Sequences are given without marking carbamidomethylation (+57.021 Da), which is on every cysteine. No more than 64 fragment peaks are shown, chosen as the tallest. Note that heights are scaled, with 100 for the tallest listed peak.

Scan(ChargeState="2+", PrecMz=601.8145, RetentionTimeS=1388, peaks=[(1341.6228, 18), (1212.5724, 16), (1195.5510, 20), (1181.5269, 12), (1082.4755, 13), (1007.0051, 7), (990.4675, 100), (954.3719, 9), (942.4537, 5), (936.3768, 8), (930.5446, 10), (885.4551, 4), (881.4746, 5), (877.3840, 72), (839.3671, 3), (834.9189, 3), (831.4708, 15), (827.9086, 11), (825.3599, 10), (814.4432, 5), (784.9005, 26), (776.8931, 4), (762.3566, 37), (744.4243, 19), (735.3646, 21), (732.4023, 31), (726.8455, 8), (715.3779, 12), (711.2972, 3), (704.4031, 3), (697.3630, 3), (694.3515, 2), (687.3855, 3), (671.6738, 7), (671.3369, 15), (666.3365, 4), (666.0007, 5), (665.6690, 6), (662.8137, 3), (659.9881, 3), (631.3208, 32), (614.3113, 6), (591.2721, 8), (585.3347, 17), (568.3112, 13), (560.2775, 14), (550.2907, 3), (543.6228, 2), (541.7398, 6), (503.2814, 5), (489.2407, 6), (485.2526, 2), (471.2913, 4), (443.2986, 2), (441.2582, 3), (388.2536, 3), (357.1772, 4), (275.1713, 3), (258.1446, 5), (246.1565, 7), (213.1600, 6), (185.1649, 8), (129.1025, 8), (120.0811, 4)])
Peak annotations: 246.1565 = y2 +AR, 489.2407 = y5 +AGD, 560.2775 = y6 +A, 631.3208 = y7 +A, 762.3566 = y8 +M, 877.3840 = y9 +D, 990.4675 = y10 +I, 213.1600 = b2 +VI, 185.1649 = a2
Putative peptide: VIIDMAAAGDAR, probability 0.99
Modifications: none
Chemical formula: C50H87N15O17S
Precursor error: +1.6 ppm
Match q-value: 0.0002
From protein: Probable acetate kinase (PPAR00522_LOCUS19293, A0A7S0VF08)
Protein positions: 295-306

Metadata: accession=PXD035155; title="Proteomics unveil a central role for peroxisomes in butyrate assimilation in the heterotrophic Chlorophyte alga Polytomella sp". Source species: Polytomella sp. SAG 198.80. Sample conditions: strain: SAG 198.80; material: cells; medium: HAP medium with acetate (1 gC/L); time: exponential growth phase. Proteolysis was carried out with trypsin. Acquisition was done on Q Exactive HF.